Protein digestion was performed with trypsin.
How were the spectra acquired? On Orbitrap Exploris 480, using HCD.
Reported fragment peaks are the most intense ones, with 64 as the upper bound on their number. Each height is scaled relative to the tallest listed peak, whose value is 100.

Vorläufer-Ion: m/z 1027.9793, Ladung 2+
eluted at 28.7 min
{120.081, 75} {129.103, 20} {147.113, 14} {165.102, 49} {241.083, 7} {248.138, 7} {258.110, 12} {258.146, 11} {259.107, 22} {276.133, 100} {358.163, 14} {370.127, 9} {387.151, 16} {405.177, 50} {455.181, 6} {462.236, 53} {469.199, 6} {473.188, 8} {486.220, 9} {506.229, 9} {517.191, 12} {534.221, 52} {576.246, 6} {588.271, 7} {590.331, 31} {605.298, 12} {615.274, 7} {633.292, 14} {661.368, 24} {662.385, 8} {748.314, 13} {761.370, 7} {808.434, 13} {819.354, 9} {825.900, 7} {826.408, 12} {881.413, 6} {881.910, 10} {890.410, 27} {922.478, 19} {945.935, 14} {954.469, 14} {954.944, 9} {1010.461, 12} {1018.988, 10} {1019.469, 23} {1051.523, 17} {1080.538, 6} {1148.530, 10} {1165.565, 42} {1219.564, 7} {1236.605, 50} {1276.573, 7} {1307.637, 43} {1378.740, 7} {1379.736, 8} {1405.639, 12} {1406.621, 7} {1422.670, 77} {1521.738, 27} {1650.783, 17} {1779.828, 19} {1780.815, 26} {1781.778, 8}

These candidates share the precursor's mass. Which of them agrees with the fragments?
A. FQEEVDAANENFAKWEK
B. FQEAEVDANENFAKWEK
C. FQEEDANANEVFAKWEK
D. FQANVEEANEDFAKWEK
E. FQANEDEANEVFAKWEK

FQEEVDAANENFAKWEK, candidate A. Matched b and y ions by option: 22 for A, 16 for B, 14 for C, 8 for D and 8 for E.

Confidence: 0.99
Ions assigned:
147.113: y1
462.236: y3
590.331: y4
661.368: y5
808.434: y6
922.478: y7
1051.523: y8
1165.565: y9
1236.605: y10
1307.637: y11
1422.670: y12
1521.738: y13
761.370: y13 2+
1650.783: y14
825.900: y14 2+
276.133: b2
405.177: b3
534.221: b4
633.292: b5
748.314: b6
819.354: b7
890.410: b15 2+
129.103: y1-H2O
258.146: y2-H2O
1148.530: y9-NH3
1219.564: y10-NH3
1405.639: y12-NH3
881.910: y15-NH3 2+
259.107: b2-NH3
517.191: b4-NH3
615.274: b5-H2O
248.138: a2
506.229: a4
605.298: a5
1019.469: precursor-NH3 2+
258.110: internal QE
358.163: internal EEV
387.151: internal QEE
473.188: internal EEVD
486.220: internal QEEV
120.081: imm(F)
826.408: y14 2+ isotope